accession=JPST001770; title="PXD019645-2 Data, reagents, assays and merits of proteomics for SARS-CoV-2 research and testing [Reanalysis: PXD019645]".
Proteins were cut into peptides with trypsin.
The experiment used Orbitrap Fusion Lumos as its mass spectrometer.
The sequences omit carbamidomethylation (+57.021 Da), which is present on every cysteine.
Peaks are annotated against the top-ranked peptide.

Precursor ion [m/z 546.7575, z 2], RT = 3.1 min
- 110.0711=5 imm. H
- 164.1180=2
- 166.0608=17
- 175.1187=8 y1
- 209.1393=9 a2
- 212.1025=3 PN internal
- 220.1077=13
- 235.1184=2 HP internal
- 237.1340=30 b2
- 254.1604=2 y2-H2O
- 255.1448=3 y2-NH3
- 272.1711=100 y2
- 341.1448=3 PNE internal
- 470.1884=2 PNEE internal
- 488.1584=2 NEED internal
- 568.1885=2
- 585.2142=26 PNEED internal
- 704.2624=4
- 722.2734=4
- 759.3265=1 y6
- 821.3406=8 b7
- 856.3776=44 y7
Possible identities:
- VHPNEEDPR - 99%
Elemental formula: C45H69N15O17
Share of listed intensity explained: 85%
Backbone bonds with an ion: 4 of 8
Precursor neutral mass: 1091.500 Da